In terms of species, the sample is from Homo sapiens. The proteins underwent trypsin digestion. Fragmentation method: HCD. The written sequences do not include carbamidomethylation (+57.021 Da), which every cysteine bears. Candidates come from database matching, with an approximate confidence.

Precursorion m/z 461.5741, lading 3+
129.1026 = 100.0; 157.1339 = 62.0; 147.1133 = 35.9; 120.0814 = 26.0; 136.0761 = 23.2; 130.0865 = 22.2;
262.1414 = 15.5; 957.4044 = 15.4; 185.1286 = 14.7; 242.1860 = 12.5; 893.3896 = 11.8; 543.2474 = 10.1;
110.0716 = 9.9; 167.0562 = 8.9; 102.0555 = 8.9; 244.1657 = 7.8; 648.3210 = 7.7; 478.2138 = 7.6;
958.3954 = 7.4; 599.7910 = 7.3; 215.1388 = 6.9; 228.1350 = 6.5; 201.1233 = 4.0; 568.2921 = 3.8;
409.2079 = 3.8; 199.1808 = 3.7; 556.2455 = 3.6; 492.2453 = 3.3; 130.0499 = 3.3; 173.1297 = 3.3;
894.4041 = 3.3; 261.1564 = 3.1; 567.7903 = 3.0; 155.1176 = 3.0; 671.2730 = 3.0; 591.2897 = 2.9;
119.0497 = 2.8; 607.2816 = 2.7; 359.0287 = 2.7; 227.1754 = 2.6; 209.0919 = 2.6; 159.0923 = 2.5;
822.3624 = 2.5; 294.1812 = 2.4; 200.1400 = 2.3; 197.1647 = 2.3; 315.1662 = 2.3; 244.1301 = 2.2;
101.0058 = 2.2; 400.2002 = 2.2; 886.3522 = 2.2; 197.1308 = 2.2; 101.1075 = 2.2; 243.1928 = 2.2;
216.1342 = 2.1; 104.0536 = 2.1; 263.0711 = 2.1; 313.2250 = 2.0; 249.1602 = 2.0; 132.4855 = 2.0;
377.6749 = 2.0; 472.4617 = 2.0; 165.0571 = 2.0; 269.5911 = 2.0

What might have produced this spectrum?
ALLKASQDM[Oxidation]FDK, probability 99%

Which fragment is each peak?
m/z 101.11: imm. K
m/z 104.05: imm. M
m/z 120.08: imm. F
m/z 129.10: y1-H2O
m/z 130.09: y1-NH3
m/z 147.11: y1
m/z 157.13: a2
m/z 185.13: b2
m/z 199.18: internal LL-CO
m/z 200.14: internal KA
m/z 227.18: internal LL
m/z 242.19: internal LK
m/z 244.13: y2-H2O
m/z 262.14: y2
m/z 263.07: internal DM[Oxidation]
m/z 313.23: internal LKA
m/z 400.20: y10 3+
m/z 409.21: y3
m/z 492.25: y4-CH4SO
m/z 543.25: y9 2+
m/z 556.25: y4
m/z 567.79: y10-CH4SO 2+
m/z 568.29: y10-CH4SO 2+ 13C
m/z 591.29: y10-NH3 2+
m/z 599.79: y10 2+
m/z 671.27: y5
m/z 822.36: y7-CH4SO
m/z 886.35: y7
m/z 957.40: y8